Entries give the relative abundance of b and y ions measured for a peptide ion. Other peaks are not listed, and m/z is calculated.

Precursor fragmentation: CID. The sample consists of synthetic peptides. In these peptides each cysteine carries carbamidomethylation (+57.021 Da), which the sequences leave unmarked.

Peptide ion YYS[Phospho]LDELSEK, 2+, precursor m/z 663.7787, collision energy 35
[276.155, 10](y2) [303.161, 7](y5++) [327.134, 70](b2) [360.674, 7](y6++) [363.187, 25](y3) [417.216, 8](y7++)
[476.271, 70](y4) [494.132, 30](b3) [500.715, 30](y8++) [582.247, 23](y9++) [605.314, 69](y5) [607.216, 55](b4)
[720.341, 46](y6) [722.243, 11](b5) [833.425, 22](y7) [851.286, 7](b6) [964.370, 3](b7) [1000.423, 100](y8)
[1051.402, 7](b8) [1163.487, 6](y9) [1180.445, 10](b9)

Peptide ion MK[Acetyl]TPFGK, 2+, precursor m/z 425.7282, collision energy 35
[147.113, 2](y1) [204.134, 4](y2) [302.153, 46](b2) [351.203, 5](y3) [352.675, 1](b6++) [360.208, 4](y6++)
[403.201, 21](b3) [448.255, 24](y4) [549.303, 100](y5) [647.322, 4](b5) [704.344, 3](b6) [719.409, 20](y6)

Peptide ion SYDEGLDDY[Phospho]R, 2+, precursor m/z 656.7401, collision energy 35
[251.103, 8](b2) [366.130, 12](b3) [381.147, 1](y5++) [418.149, 22](y2) [474.179, 3](y7++) [495.172, 12](b4)
[531.692, 22](y8++) [533.176, 13](y3) [552.194, 4](b5) [613.224, 19](y9++) [648.203, 100](y4) [665.278, 3](b6)
[761.287, 12](y5) [780.305, 7](b7) [818.308, 48](y6) [895.332, 12](b8) [947.351, 15](y7) [1062.378, 37](y8)
[1138.361, 3](b9)

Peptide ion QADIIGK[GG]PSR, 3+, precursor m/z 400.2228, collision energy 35
[175.119, 2](y1) [180.106, 13](y3++) [262.151, 6](y2) [301.174, 18](y4++) [315.130, 1](b3) [329.685, 52](y5++)
[359.204, 100](y3) [386.227, 17](y6++) [420.732, 4](b7++) [428.214, 5](b4) [442.769, 6](y7++) [500.283, 5](y8++)
[535.801, 1](y9++) [541.298, 8](b5) [598.320, 5](b6) [601.342, 2](y4) [658.363, 15](y5)

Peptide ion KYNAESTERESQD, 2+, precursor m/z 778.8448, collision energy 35
[262.103, 3](y2) [292.166, 7](b2) [349.135, 6](y3) [397.688, 1](b7++) [406.208, 3](b3) [477.246, 3](b4)
[478.178, 4](y4) [540.726, 4](y9++) [576.244, 3](y10++) [604.781, 10](b10++) [606.288, 17](b5) [634.279, 35](y5)
[648.297, 15](b11++) [693.320, 10](b6) [712.326, 93](b12++) [714.797, 15](y12++) [763.322, 21](y6) [864.369, 29](y7)
[923.411, 16](b8) [951.401, 100](y8) [1079.512, 10](b9) [1080.444, 61](y9) [1151.481, 40](y10) [1208.554, 15](b10)
[1265.524, 61](y11) [1295.586, 9](b11) [1428.587, 56](y12)